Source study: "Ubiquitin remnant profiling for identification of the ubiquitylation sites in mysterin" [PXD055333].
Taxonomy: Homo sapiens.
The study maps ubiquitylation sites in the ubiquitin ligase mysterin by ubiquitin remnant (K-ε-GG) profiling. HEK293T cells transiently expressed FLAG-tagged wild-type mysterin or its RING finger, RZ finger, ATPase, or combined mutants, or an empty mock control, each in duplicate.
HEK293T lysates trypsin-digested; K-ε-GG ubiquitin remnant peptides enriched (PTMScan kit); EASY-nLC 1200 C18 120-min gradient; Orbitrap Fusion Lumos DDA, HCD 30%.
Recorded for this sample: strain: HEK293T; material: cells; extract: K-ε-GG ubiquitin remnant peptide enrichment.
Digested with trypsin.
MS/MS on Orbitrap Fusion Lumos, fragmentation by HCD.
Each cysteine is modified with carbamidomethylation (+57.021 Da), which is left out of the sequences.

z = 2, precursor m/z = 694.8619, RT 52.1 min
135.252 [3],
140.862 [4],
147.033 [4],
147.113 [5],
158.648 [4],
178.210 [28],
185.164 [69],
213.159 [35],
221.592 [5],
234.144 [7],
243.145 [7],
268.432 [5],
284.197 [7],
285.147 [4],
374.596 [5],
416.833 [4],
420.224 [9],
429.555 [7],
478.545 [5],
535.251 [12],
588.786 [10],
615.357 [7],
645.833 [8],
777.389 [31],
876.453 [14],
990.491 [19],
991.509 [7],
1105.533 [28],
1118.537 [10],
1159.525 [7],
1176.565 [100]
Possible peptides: {"VIADNVK(+114.04)DWSK": "high, 99%"}
Mods: a diglycine remnant of ubiquitin on K7
Elemental formula: C61H97N17O20
Matched intensity: 69%
Bonds covered: 8 of 10
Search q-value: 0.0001
Protein: Triosephosphate isomerase (TPI1, P60174)
Order taken from the database: V1-I2, D4-N5
Ion assignments: 147.11 is y1, 234.14 is y2, 420.22 is y3, 535.25 is y4, 777.39 is y5, 876.45 is y6, 1105.53 is y8, 1176.57 is y9, 588.79 is y9²⁺, 213.16 is b2, 284.20 is b3, 185.16 is a2